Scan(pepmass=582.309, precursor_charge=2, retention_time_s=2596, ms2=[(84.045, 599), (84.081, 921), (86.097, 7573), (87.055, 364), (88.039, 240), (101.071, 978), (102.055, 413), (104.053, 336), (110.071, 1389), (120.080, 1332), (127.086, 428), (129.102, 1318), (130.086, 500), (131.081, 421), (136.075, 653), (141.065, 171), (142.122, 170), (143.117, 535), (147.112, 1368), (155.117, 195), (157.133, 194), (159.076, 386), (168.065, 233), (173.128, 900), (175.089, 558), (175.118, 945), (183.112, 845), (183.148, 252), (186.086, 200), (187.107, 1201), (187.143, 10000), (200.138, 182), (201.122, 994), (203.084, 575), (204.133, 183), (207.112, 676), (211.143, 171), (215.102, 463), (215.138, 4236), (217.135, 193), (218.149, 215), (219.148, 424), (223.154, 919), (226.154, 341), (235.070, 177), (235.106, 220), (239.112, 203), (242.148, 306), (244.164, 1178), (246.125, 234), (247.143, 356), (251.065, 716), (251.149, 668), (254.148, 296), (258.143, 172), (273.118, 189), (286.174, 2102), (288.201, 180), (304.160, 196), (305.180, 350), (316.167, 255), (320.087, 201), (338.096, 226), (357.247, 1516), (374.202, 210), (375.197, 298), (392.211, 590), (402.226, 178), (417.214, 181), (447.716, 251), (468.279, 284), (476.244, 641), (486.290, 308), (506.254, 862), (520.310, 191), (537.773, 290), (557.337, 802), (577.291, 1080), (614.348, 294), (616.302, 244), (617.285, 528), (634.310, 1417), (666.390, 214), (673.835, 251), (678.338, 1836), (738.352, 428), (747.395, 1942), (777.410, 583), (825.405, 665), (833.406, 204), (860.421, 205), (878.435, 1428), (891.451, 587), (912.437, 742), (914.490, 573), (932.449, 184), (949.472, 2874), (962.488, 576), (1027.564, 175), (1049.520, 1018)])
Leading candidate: TLAMLQNSSAK
Assignment confidence: 0.99
Lower-ranked matches: nothing close
Mods: none; Chemical formula: C48H86N14O17S; Protein match: IQ motif containing GTPase activating protein 1 (IQGAP1, A0A671W2W0); Residues: 650-660; Measured neutral mass: 1162.603 Da; Order not shown by the fragments: T1-L2
Identified fragments:
* 147.11 = y(1)
* 218.15 = y(2)
* 305.18 = y(3)
* 392.21 = y(4)
* 506.25 = y(5)
* 634.31 = y(6)
* 747.40 = y(7)
* 374.20 = y(7)(2+)
* 878.44 = y(8)
* 949.47 = y(9)
* 215.14 = b(2)
* 286.17 = b(3)
* 417.21 = b(4)
* 129.10 = y(1)-H2O
* 130.09 = y(1)-NH3
* 200.14 = y(2)-H2O
* 201.12 = y(2)-NH3
* 616.30 = y(6)-H2O
* 617.29 = y(6)-NH3
* 860.42 = y(8)-H2O
* 932.45 = y(9)-NH3
* 187.14 = a(2)
* 131.08 = internal-SA-CO
* 141.07 = internal-SA-H2O
* 159.08 = internal-SA
* 175.09 = internal-AM-CO
* 203.08 = internal-AM
* 242.15 = internal-LQ
* 316.17 = internal-LAM
* 84.05 = immonium Q-NH3
* 84.08 = immonium K-NH3
* 86.10 = immonium L/I
* 87.06 = immonium N
* 101.07 = immonium Q
* 104.05 = immonium M

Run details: The sample was sourced from Sparus aurata. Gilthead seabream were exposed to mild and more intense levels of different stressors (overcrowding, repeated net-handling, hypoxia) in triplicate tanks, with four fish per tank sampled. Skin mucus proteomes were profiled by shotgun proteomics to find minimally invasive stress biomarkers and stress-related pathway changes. Recorded for this sample: material: skin mucus; treatment: hypoxia. Digest: trypsin. MS/MS acquired on Q Exactive.